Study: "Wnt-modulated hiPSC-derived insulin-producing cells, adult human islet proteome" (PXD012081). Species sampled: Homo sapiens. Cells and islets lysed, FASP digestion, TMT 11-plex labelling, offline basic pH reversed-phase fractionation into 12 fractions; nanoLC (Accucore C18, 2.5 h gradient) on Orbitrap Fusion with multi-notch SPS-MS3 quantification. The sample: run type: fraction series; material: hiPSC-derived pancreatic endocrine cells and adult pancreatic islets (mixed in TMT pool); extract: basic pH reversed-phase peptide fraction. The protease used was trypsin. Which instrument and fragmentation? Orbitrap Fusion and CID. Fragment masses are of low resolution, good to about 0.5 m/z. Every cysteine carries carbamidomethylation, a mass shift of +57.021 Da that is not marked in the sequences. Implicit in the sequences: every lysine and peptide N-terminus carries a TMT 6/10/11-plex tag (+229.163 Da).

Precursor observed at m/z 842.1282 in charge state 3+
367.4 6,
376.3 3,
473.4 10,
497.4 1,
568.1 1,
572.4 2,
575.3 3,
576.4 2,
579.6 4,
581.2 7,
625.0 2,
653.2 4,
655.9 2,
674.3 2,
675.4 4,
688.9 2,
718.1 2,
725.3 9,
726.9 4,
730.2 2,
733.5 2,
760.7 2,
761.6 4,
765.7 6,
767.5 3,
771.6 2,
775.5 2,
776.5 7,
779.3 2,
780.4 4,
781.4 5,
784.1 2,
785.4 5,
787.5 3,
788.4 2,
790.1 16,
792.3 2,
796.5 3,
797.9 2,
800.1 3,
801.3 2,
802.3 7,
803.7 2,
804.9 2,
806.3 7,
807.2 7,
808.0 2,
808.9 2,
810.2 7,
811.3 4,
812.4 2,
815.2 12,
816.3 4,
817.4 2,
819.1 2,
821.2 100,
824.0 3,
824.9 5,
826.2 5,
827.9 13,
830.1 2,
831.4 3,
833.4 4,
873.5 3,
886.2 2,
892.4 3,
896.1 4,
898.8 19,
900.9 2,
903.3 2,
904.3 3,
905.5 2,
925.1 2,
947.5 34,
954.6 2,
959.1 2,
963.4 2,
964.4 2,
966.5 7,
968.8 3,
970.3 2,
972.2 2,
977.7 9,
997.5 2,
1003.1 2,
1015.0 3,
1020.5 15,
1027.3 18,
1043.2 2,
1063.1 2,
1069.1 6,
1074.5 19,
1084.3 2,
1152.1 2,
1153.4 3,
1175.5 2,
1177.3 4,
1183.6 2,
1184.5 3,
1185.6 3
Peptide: QQEM(ox)MAALTDAIQDKK
Estimated probability: 0.55
Lower-ranked matches: QQEMM(ox)AALTDAIQDKK 0.35
Localization is not certain.
From protein: Stalled ribosome sensor GCN1 (GCN1, Q92616)
Location: 1415-1430
Protein's organism: Homo sapiens
Measured neutral mass: 2523.363 Da
Annotation, taking the likeliest candidate: 947.5: b6-NH3 | 1020.5: y14²⁺ | 376.3: y1 | 964.4: b6